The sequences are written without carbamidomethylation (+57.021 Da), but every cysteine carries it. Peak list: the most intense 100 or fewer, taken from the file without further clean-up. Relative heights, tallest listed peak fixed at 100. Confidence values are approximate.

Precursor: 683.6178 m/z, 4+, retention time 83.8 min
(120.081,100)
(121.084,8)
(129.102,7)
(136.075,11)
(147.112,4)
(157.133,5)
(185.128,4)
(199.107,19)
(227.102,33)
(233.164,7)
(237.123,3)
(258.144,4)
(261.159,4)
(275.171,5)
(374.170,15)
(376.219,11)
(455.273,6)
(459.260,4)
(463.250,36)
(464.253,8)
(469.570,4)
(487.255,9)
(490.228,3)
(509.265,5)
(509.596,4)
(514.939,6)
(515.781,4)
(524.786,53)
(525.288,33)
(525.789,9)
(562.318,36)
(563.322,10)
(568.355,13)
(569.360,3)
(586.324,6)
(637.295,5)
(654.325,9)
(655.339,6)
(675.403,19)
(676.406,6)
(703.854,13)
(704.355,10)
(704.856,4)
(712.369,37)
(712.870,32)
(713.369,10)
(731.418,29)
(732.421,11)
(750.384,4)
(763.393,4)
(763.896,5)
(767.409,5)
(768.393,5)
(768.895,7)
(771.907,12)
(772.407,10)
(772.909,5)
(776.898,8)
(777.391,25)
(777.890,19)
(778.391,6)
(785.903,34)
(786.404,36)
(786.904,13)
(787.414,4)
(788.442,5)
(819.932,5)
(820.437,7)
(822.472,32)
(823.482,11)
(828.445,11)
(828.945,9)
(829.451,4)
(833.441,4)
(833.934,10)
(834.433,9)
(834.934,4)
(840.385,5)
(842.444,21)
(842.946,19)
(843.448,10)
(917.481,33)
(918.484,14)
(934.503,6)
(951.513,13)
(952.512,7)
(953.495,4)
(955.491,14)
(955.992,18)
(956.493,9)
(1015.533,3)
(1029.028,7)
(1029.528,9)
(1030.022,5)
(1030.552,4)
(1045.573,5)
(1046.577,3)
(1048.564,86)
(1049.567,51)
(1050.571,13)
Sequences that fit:
* LANRLYGEKTYNFLPEFLVSTQK	very strong, 99%
Modifications: none
Chemical formula: C127H195N31O36
Theoretical neutral mass: 2730.4381 Da
Matched intensity: 88%
From protein: Leukocyte elastase inhibitor (SERPINB1, P30740)
Stretches of unproven order: N3-R4, T10-N12
Matched peaks:
120.081 imm F
121.084 imm F isotope
129.102 y1-H2O
136.075 imm Y
147.112 y1
157.133 a2
185.128 b2
199.107 internal-PE-CO
227.102 internal-PE
233.164 internal-FL-CO
258.144 y2-NH3
261.159 internal-FL
275.171 y2
374.170 internal-PEF
376.219 y3
455.273 b4
463.250 y4
464.253 y4 isotope
487.255 internal-FLPE
515.781 y9-H2O++
524.786 y9++
525.288 y9++ isotope
525.789 y9++ 2nd isotope
562.318 y5
563.322 y5 isotope
568.355 b5
569.360 b5 isotope
586.324 internal-PEFLV
655.339 y22++++
675.403 y6
676.406 y6 isotope
703.854 b12-NH3++
704.355 b12-NH3++ isotope
704.856 b12-NH3++ 2nd isotope
712.369 b12++
712.870 b12++ isotope
713.369 b12++ 2nd isotope
731.418 b6
732.421 b6 isotope
776.898 b13-H2O++
777.391 b13-NH3++
777.890 b13-NH3++ isotope
778.391 b13-NH3++ 2nd isotope
785.903 b13++
786.404 b13++ isotope
786.904 b13++ 2nd isotope
788.442 b7
822.472 y7
823.482 y7 isotope
833.441 b14-H2O++
833.934 b14-NH3++
834.433 b14-NH3++ isotope
834.934 b14-NH3++ 2nd isotope
842.444 b14++
842.946 b14++ isotope
843.448 b14++ 2nd isotope
917.481 b8
918.484 b8 isotope
951.513 y8
952.512 y8 isotope
955.491 b16++
955.992 b16++ isotope
956.493 b16++ 2nd isotope
1029.028 b17++
1029.528 b17++ isotope
1030.022 b17++ 2nd isotope
1030.552 y9-H2O
1045.573 b9
1046.577 b9 isotope
1048.564 y9
1049.567 y9 isotope
1050.571 y9 2nd isotope

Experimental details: The sample derives from Homo sapiens. Recorded for this sample: clinical group: acute myeloid leukemia; method: Q Exactive LC-MS/MS. Proteins were cut into peptides with trypsin. Fragmentation mode: HCD.